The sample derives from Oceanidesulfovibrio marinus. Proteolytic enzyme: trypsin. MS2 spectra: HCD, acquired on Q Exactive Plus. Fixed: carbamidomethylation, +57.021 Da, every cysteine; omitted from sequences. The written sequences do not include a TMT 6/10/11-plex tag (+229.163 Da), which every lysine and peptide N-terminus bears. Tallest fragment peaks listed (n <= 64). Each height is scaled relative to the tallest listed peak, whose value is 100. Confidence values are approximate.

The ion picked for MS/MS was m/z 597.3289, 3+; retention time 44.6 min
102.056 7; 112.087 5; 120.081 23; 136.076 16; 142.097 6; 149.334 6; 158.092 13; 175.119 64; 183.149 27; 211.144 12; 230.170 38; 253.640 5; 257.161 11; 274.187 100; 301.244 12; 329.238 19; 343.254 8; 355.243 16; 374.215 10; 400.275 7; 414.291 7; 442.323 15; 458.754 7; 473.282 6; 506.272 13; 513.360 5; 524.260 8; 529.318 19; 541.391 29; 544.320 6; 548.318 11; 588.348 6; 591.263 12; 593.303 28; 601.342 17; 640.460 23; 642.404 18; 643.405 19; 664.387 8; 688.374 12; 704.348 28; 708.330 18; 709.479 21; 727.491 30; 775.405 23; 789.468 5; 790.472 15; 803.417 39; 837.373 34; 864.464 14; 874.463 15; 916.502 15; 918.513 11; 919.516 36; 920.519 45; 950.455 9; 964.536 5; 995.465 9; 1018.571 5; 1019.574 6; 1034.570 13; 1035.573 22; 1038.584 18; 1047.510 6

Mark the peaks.
- 175.119: y1
- 374.215: y4
- 473.282: y5
- 544.320: y6
- 601.342: y7
- 688.374: y8
- 775.405: y9
- 591.263: b3
- 704.348: b4
- 803.417: b5
- 916.502: b6
- 158.092: y1-NH3
- 112.087: imm R-NH3
- 230.170: tag ion

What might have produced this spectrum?
DMDIVLVSSGAVAAGR - secure, 99%
Probably co-isolated: VAELFEVR, 2+, precursor 596.35. Ions: y2 274.187, b2 400.275, b3 529.318, b4 642.404, b5 789.468, b6 918.513